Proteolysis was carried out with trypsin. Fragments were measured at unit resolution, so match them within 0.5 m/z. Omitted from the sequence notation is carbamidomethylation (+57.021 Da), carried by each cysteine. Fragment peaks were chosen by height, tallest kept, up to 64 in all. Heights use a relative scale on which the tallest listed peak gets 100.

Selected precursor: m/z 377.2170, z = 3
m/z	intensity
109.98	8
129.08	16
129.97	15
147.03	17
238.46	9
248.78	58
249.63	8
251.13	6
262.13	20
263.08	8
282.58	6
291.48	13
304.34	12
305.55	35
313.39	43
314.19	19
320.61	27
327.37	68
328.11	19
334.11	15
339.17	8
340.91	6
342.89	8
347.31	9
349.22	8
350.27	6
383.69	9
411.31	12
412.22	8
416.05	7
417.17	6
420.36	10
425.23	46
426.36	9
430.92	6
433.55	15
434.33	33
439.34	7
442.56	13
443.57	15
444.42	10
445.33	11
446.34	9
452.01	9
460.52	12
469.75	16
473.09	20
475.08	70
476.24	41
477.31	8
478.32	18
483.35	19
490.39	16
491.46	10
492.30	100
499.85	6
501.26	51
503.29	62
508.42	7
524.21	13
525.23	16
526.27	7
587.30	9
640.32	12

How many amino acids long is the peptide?
It has 10 residues.

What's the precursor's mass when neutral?
The neutral mass is 1128.629 Da, from (m/z − 1.00728) × 3.

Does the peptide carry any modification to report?
Yes. What should be reported: formylation on S2.

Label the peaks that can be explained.
  147.03 y1 +K
  347.31 y3 +TV
  503.29 y5 +GV
  640.32 y6 +H
  320.61 y6^2+
  501.26 y9^2+ +S[Formyl]FV
  490.39 b4
  342.89 b6^2+ +HG
  492.30 b9^2+ +VTV
  129.08 y1-H2O
  109.98 imm H

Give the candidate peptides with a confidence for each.
#1 KS[Formyl]FVHGVTVK | 85%
#2 other | 15%

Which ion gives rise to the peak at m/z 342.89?
The peak at m/z 342.89 comes from b6^2+, that is, the first 6 residues (KSFVHG), charge 2+.

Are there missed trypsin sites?
1 left uncut: after K1.

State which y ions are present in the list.
y1, y3, y5, y6 and y9.

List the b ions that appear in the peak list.
b4, b6 and b9.